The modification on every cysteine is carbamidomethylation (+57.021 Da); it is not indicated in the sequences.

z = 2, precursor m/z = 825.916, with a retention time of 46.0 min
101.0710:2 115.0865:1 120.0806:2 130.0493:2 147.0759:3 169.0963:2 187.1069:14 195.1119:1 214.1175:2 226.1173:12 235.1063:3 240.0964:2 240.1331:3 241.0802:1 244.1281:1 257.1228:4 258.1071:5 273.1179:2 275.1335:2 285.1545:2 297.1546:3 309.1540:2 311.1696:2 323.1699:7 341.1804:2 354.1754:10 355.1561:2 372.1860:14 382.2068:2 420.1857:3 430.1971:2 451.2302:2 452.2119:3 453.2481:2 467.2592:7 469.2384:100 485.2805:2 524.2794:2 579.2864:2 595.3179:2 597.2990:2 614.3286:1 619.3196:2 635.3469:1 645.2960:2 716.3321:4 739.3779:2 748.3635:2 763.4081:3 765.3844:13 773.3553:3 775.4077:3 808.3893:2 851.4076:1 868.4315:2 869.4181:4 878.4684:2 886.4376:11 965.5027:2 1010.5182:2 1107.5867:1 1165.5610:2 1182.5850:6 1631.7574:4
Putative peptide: FSGQPQQLPAQPPQQ
Assignment confidence: very strong, 99%
Not ruled out: none found
Calculated monoisotopic mass: 1649.8162 Da; Source protein: TFG protein (Tfg, Q9Z1A1)
Peak identities: 147.0759: y1 +Q | 275.1335: y2 +Q | 372.1860: y3 +P | 469.2384: y4 +P | 597.2990: y5 +Q | 765.3844: y7 +PA | 878.4684: y8 +L | 235.1063: b2 +FS | 420.1857: b4 +GQ | 645.2960: b6 +PQ | 773.3553: b7 +Q | 886.4376: b8 +L | 1182.5850: b11 +PAQ | 130.0493: y1-NH3 | 257.1228: y2-H2O | 258.1071: y2-NH3 | 354.1754: y3-H2O | 355.1561: y3-NH3 | 451.2302: y4-H2O | 452.2119: y4-NH3 | 748.3635: y7-NH3 | 868.4315: b8-H2O | 869.4181: b8-NH3 | 1165.5610: b11-NH3 | 169.0963: int(PA) | 195.1119: int(PP) | 226.1173: int(QP) | 273.1179: int(SGQ) | 297.1546: int(PAQ) | 323.1699: int(QPP) | 467.2592: int(PQQL) | 619.3196: int(PAQPPQ) | 635.3469: int(PQQLPA) | 101.0710: immonium Q | 120.0806: immonium F

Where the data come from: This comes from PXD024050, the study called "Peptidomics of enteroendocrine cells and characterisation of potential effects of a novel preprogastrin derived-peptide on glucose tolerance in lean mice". Origin (species): Mus musculus. The peptides were not produced by a protease digestion step. These spectra were measured on Q Exactive.